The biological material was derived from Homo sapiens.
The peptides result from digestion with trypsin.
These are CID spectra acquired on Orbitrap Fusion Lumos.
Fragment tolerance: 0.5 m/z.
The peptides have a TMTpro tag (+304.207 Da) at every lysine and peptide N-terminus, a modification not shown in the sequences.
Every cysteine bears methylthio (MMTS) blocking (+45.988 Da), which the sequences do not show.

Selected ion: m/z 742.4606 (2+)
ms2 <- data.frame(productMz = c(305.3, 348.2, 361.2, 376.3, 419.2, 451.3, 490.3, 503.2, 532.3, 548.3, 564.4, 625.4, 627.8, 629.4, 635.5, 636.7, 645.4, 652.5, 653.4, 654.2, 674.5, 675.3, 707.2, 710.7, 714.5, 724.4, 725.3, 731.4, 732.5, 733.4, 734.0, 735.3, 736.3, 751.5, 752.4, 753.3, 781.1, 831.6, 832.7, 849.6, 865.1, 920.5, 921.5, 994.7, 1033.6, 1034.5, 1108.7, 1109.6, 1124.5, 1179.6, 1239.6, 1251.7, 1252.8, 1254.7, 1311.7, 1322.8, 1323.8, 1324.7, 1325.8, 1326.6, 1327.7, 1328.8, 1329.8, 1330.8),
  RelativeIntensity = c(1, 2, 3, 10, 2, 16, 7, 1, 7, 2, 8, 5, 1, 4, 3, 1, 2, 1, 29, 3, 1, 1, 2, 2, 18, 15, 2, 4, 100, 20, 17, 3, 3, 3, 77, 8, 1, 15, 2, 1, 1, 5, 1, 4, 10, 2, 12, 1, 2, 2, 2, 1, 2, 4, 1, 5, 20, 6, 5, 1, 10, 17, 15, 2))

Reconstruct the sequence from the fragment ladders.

Precursor record: m/z 742.4606 | charge 2+ | neutral mass 1482.907 Da.

y-ion series, C-terminus onward, starting at 19.018 (water plus a proton):
y1 451.3: +432.3 = K(+304.21)
y2 564.4: +113.1 = L/I
y3 635.5: +71.1 = A
y4 732.5: +97.0 = P
y5 831.6: +99.1 = V
y6 994.7: +163.1 = Y
y7 1108.7: +114.0 = N
From the last y ion to the intact peptide (MH+): 375.2 = A with the terminal +304.21

Starting from a proton (1.007), the b series reads from the N-terminus:
b1 376.3: +375.3 = A with the terminal +304.21
b2 490.3: +114.0 = N
b3 653.4: +163.1 = Y
b4 752.4: +99.0 = V
b6 920.5: +168.1 = possibly A + P
b7 1033.6: +113.1 = L/I
Beyond the last b ion, up to the whole peptide (MH+, less water): 432.3 = K(+304.21)

It matches ANYVPALK, which is 1482.906 Da by calculation. Caveat: nothing in these steps tells L from I.

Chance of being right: 99%
Annotated peaks: 348.2 a1; 376.3 b1; 451.3 y1; 490.3 b2; 564.4 y2; 625.4 a3; 635.5 y3; 636.7 y3 iso1; 653.4 b3; 654.2 b3 iso1; 714.5 y4-H2O; 724.4 a4; 732.5 y4; 735.3 b4-NH3; 752.4 b4; 753.3 b4 iso1; 831.6 y5; 832.7 y5 iso1; 920.5 b6; 921.5 b6 iso1; 994.7 y6; 1033.6 b7; 1034.5 b7 iso1; 1108.7 y7; 1109.6 y7 iso1